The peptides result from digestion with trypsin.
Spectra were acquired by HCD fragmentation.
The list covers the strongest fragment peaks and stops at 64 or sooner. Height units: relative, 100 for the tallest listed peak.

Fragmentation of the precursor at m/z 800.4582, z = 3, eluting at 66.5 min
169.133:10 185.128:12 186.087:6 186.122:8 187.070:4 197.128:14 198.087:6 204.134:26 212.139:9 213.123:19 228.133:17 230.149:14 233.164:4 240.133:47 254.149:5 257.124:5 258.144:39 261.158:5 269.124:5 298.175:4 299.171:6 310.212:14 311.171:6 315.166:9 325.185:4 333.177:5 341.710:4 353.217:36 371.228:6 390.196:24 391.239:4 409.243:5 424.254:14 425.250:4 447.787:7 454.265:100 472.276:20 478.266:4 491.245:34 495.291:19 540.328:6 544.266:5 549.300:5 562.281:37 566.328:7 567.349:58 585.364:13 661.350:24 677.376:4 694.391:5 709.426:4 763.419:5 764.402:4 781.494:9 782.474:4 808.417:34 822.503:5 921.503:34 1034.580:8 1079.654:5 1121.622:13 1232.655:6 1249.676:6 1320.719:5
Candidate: (cam)-VTLTLPVLNAAQSIIFVATGEGK (75%); else another sequence or form (25%)
Precursor neutral mass: 2398.353 Da
What each peak is:
204.134 y2
333.177 y3
390.196 y4
491.245 y5
562.281 y6
661.350 y7
808.417 y8
921.503 y9
1034.580 y10
1121.622 y11
1249.676 y12
1320.719 y13
258.144 b2
371.228 b3
472.276 b4
585.364 b5
1079.654 b10
186.122 y2-H2O
315.166 y3-H2O
544.266 y6-H2O
1232.655 y12-NH3
240.133 b2-H2O
353.217 b3-H2O
454.265 b4-H2O
567.349 b5-H2O
230.149 a2
169.133 internal PV-CO
186.087 internal NA
187.070 internal GE
197.128 internal PV
228.133 internal LN
233.164 internal IF-CO
257.124 internal NAA
261.158 internal IF
299.171 internal LNA
310.212 internal LPV
424.254 internal PVLN
495.291 internal PVLNA
566.328 internal PVLNAA